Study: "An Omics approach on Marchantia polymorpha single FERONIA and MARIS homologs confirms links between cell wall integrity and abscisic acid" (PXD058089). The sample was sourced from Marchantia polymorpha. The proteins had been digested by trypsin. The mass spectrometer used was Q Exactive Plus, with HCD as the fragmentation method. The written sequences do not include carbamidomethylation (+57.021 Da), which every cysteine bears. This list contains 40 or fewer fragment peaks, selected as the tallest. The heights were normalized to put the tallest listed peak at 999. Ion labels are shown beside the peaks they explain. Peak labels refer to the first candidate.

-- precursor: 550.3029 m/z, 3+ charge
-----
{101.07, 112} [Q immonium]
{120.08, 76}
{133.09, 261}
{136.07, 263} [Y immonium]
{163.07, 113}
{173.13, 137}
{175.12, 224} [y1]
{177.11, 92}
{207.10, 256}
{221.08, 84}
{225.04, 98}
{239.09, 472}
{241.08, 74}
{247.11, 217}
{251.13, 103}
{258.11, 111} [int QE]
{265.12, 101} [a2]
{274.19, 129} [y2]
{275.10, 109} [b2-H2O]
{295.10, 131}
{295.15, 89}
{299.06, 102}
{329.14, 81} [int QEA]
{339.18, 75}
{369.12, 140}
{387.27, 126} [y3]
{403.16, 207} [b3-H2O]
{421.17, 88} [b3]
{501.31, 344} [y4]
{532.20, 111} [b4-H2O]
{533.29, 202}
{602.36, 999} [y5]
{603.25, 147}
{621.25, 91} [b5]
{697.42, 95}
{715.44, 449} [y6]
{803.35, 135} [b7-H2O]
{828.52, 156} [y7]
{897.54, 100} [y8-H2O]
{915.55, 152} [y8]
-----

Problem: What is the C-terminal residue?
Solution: The residue is arginine (R).

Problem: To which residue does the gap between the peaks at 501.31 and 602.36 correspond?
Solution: The gap equals 101.05 and corresponds to threonine (T), which has a residue mass of 101.05.

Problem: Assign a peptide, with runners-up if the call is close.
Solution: EYQEALSLLTNLVR (high, 99%)

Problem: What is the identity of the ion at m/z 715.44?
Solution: m/z 715.44: y6, the last 6 residues (LTNLVR), charge 1+.

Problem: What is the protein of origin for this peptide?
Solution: PCI domain-containing protein (AXG93_620s1090, A0A176VSE1), residues 272 to 285 (not unique: other genes encoding it, 1).